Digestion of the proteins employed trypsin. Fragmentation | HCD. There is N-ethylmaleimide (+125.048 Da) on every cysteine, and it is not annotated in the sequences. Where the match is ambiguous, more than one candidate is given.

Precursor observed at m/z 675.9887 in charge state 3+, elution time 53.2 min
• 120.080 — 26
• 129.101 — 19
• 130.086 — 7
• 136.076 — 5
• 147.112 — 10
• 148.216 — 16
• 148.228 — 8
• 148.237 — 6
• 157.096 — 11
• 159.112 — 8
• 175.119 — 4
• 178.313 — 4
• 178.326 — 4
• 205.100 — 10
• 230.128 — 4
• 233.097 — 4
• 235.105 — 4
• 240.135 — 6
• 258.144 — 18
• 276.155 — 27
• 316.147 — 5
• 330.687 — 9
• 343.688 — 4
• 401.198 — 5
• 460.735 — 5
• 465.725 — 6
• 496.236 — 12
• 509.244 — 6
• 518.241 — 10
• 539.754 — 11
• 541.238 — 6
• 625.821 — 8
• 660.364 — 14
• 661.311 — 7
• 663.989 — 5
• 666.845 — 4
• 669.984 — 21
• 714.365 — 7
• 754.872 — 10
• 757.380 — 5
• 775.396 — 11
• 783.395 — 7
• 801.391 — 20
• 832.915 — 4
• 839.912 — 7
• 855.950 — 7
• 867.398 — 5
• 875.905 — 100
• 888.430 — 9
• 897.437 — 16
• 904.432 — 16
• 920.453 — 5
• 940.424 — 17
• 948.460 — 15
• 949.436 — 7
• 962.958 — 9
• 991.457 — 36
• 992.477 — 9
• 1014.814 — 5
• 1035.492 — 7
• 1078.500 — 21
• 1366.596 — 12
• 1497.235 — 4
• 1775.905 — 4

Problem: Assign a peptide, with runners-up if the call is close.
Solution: TMERPVSFSSEDIRDEK [very high]

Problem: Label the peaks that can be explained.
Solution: 875.91 is b15^2, 991.46 is y8, 276.16 is y2, 120.08 is imm. F, 669.98 is prec-18^3, 1078.50 is y9, 801.39 is b7, 129.10 is y1-18, 258.14 is y2-18, 940.42 is b16^2, 897.44 is y15^2, 904.43 is y7, 948.46 is b8, 660.36 is y5, 496.24 is y8^2, 1366.60 is b12, 775.40 is y6, 539.75 is y9^2, 754.87 is y13^2, 518.24 is b4, 147.11 is y1, 205.10 is a2, 962.96 is y16^2, 330.69 is y5^2, 888.43 is y15-18^2, 1035.49 is b9, 130.09 is y1-17, 714.37 is b6, 509.24 is b9-18^2, 465.73 is b8-18^2, 401.20 is b7^2, 867.40 is b15-17^2, 757.38 is y6-18, 832.92 is y14^2, 233.10 is b2

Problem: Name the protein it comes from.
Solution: Glucose-6-phosphate 1-dehydrogenase (RHTO0S_09e01750g, A0A061B2U4, Rhodotorula toruloides), residues 278 to 294 (not unique: other genes encoding it, 2).

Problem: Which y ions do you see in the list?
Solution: y1, y2, y5, y6, y7, y8, y9, y13, y14, y15 and y16.

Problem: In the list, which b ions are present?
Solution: b2, b4, b6, b7, b8, b9, b12, b15 and b16.